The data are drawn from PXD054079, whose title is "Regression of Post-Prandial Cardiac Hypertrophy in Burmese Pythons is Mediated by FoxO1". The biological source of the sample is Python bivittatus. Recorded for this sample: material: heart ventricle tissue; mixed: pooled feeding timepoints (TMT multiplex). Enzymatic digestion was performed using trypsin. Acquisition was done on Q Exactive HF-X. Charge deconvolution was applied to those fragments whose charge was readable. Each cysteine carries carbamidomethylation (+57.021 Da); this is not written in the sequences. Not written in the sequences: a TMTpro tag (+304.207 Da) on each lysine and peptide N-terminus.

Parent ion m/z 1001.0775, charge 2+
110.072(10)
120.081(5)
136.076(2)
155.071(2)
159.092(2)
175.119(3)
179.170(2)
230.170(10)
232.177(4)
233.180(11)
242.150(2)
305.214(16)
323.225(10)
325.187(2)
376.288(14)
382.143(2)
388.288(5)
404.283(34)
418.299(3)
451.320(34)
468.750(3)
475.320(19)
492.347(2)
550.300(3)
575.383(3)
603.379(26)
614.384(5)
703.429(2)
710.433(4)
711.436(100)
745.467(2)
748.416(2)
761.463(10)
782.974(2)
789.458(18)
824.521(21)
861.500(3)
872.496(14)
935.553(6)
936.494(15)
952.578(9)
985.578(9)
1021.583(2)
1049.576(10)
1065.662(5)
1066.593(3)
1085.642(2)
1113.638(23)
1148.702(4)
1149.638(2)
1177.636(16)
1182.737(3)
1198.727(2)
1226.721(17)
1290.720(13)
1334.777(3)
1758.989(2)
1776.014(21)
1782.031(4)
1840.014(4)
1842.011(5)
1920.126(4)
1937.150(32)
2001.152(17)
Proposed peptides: {"VAQWM(+15.99)IQLPYK": "99%"}
Chemical formula: C82[13C]14H151N17[15N]4O22S; Monoisotopic mass: 2000.1414 Da; Bond coverage: 10 of 10; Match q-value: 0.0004; Source protein: Adenosine kinase (ADK, A0A9F5IHS7); Residues: 88-98; Taxon: Python bivittatus; Order taken from the database: none
Annotation: 136.08 [Imm-Y] | 159.09 [Imm-W] | 242.15 [internal-IQ] | 305.21 [whole tag] | 376.29 [a1] | 404.28 [b1] | 451.32 [y1] | 475.32 [b2] | 575.38 [a3] | 603.38 [b3] | 614.38 [y2] | 711.44 [y3] | 761.46 [a4] | 789.46 [b4] | 824.52 [y4] | 872.50 [b5-CH4SO] | 935.55 [y5-NH3] | 936.49 [b5] | 952.58 [y5] | 985.58 [b6-CH4SO] | 1021.58 [a6] | 1049.58 [b6] | 1065.66 [y6] | 1113.64 [b7-CH4SO] | 1148.70 [y7-CH4SO] | 1149.64 [a7] | 1177.64 [b7] | 1226.72 [b8-CH4SO] | 1290.72 [b8] | 1334.78 [y8-CH4SO] | 2001.15 [precursor]